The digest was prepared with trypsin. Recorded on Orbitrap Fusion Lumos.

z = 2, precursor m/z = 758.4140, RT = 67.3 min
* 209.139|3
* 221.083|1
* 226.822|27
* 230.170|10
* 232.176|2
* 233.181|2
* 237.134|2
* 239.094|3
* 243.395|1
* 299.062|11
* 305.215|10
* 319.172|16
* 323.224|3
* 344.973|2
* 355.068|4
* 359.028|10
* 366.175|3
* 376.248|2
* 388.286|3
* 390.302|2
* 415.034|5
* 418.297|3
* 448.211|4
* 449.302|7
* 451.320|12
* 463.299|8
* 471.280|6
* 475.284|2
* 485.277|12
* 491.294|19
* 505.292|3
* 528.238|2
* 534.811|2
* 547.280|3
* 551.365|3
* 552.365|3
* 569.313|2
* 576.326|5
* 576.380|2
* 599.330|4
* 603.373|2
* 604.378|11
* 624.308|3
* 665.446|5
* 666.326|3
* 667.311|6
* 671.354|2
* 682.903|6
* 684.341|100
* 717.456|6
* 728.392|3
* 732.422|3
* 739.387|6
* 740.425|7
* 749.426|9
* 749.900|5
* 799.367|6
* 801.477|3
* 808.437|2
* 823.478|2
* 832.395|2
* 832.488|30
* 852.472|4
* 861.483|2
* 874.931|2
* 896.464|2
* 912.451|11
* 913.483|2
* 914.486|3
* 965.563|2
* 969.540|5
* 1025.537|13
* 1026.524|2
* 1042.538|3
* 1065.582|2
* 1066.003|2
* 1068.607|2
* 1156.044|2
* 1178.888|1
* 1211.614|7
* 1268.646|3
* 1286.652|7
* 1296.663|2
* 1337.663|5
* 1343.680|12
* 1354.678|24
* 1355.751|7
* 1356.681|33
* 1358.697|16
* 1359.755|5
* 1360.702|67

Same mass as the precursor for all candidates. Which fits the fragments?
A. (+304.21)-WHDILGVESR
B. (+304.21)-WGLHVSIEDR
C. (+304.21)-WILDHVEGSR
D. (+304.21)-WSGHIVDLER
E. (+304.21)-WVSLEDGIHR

Best fit: C
The counts of b and y ions that match are 6 for A, 3 for B, 17 for C, 3 for D and 3 for E.

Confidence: 0.99
Explained peaks:
305.215	tag ion
319.172	y3
366.175	internal LDH
448.211	y4
463.299	a1
485.277	b5++
491.294	b1
534.811	b6++
547.280	y5
576.380	a2
599.330	b7++
604.378	b2
666.326	y6-H2O
667.311	y6-NH3
671.354	b9++
684.341	y6
717.456	b3
749.900	precursor-NH3++
799.367	y7
832.488	b4
912.451	y8
969.540	b5
1025.537	y9
1068.607	b6
Likely also present: (+304.21)-AEAYILTK(+304.21) (2+), giving y1 451.320, b2 505.292, y2 552.365, b3 576.326, y3 665.446, b5 852.472, b6 965.563